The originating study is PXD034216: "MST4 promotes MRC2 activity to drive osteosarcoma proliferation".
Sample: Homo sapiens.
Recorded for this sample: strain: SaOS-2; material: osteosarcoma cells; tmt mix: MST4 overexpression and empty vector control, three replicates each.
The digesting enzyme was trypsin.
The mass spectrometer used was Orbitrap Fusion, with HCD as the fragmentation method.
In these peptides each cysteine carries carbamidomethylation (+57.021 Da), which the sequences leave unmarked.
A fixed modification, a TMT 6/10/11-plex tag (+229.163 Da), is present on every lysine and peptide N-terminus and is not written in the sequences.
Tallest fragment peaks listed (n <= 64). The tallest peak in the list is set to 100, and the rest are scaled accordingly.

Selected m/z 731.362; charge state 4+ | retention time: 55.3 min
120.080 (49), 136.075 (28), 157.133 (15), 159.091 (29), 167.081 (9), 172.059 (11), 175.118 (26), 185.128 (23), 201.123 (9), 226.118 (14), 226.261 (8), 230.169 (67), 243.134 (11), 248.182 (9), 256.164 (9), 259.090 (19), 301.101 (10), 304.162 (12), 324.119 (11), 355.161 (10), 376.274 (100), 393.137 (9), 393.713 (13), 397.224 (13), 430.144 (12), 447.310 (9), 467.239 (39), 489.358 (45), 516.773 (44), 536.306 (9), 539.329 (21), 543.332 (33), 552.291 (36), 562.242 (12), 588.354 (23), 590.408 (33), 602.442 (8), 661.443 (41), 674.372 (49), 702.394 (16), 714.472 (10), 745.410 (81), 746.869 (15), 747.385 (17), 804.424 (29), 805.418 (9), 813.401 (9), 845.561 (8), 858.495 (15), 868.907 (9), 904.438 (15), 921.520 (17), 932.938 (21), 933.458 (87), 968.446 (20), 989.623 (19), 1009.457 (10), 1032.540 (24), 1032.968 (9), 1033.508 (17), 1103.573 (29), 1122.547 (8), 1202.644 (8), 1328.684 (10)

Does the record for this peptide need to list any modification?
Modifications to report: none.

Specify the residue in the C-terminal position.
It is arginine (R).

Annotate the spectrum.
175.118 -> y1 +R | 304.162 -> y2 +E | 562.242 -> y4 +EE | 746.869 -> y10²⁺ | 868.907 -> y12²⁺ +ED | 904.438 -> y13²⁺ +A | 932.938 -> y14²⁺ +G | 968.446 -> y15²⁺ +A | 1032.968 -> y16²⁺ +E | 543.332 -> b3 +ALE | 674.372 -> b4 +M | 745.410 -> b5 +A | 858.495 -> b6 +I | 588.354 -> KET internal | 230.169 -> intact tag

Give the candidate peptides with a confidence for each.
  ALEMAIEAGAEDVKETEDEEER 0.99